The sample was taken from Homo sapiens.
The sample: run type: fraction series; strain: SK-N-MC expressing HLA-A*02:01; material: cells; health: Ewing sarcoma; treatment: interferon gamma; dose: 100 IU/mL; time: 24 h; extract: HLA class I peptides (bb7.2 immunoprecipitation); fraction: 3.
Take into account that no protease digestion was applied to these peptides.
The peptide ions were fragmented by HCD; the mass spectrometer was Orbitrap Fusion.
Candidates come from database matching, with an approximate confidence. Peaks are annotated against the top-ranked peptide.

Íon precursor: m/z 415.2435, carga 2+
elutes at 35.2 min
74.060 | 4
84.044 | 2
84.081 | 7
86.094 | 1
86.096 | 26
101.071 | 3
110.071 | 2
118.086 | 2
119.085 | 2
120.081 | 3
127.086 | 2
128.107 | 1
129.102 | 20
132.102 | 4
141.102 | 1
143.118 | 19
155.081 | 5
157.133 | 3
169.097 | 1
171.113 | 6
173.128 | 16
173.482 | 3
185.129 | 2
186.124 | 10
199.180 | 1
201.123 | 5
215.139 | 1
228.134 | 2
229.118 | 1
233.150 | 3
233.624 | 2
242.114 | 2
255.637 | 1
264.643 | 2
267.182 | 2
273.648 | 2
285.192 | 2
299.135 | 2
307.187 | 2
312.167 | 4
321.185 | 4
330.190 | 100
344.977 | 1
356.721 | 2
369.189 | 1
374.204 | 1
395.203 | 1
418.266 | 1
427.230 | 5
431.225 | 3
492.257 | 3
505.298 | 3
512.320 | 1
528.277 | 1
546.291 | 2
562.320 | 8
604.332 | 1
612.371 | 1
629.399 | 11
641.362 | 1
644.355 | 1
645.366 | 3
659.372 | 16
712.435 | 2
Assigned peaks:
imm. T	74.060
imm. K-NH3	84.081
imm. L/I	86.096
int(PG-CO)	127.086
y_1	132.102
a_2	143.118
int(PG)	155.081
b_2	171.113
int(GK)	186.124
y_4-NH3++	201.123
y_2-H2O	215.139
y_2	233.150
int(PGS)	242.114
int(PGSG)	299.135
y_7-H2O++	321.185
y_7++	330.190
int(SGKT)	374.204
y_4	418.266
int(PGSGK)	427.230
y_5	505.298
int(PGSGKT)	528.277
y_6	562.320
y_7-H2O	641.362
y_7	659.372
Candidate sequences:
* GLPGSGKTI, 99%
Modified residues: none; Molecular formula: C36H64N10O12; Mass error: +2.3 ppm; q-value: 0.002; Measured neutral mass: 828.472 Da